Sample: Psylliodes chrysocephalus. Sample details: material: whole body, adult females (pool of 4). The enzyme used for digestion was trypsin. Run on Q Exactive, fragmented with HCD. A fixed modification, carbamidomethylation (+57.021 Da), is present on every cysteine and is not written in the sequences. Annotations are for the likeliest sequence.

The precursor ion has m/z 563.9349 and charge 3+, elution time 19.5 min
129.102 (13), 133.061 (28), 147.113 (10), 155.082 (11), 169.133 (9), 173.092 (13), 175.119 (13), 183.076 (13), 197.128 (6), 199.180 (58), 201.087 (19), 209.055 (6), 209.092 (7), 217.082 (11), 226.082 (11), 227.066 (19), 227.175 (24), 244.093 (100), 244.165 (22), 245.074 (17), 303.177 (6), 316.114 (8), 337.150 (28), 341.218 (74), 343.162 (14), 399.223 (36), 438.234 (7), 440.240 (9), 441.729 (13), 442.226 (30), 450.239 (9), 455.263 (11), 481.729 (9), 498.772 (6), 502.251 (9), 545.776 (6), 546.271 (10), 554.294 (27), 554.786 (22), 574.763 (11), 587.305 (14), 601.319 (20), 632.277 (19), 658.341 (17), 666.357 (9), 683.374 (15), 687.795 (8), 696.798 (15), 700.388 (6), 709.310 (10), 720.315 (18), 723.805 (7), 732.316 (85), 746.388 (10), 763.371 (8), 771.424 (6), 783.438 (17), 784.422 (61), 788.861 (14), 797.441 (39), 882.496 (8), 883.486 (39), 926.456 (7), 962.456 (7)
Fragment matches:
* 175.119 = y1
* 199.180 = a2
* 227.175 = b2
* 316.114 = internal AED
* 481.729 = y8++
* 574.763 = y10++
* 632.277 = y11++
* 687.795 = y12-H2O++
* 696.798 = y12++
* 720.315 = y6
* 723.805 = y13-NH3++
* 732.316 = y13++
* 788.861 = y14++
* 962.456 = y8
Matches:
1) LLAEDADNKS[Formyl]DEVSR [0.45]
2) LLAEDADNKSDEVS[Formyl]R [0.45]
3) something else [0.10]
These differ only in where the modification sits.
From protein: Tropomyosin (PSYICH_LOCUS13360, A0A9P0GJV2) | Species: Psylliodes chrysocephalus | Neutral mass: 1688.783 Da